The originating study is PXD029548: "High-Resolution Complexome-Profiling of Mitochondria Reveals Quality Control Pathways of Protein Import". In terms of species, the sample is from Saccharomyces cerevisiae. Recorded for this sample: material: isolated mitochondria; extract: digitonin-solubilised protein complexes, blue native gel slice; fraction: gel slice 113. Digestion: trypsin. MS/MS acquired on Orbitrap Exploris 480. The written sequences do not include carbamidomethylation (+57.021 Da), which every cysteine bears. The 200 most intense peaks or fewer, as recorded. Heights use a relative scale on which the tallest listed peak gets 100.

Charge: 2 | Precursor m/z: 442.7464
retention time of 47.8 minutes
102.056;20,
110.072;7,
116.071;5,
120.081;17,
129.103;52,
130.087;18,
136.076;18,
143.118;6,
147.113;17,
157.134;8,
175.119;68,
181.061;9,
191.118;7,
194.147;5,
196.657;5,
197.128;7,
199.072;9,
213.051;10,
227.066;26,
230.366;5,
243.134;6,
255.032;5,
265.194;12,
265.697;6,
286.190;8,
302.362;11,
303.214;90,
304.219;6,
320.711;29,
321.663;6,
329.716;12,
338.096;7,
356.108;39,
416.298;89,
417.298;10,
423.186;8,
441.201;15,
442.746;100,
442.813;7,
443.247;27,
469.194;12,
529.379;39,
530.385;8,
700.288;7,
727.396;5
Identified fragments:
y1 175.119
y2 303.214
y3 416.298
y4 529.379
y4++ 265.194
y5++ 329.716
b2 227.066
b3 356.108
b4 469.194
y2-NH3 286.190
y5-H2O++ 320.711
b3-H2O 338.096
a2 199.072
a4 441.201
precursor++ 442.746
internal EL 243.134
immonium E 102.056
y4++ isotope 265.697
y2 isotope 304.219
y3 isotope 417.298
precursor++ isotope 443.247
y4 isotope 530.385
Peptide matches:
- [Gln->pyro-Glu]-QDELIKR: very high
Modified residues: cyclisation to pyroglutamate on the N-terminus; Elemental formula: C38H65N11O13; Monoisotopic mass: 883.4763 Da; Explained intensity: 72%; Backbone bonds with an ion: 5 of 6; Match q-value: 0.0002; Protein match: Large ribosomal subunit protein uL2m (RML2, P32611); Location: 76-82; Taxon: Saccharomyces cerevisiae; Order taken from the database: Q1-D2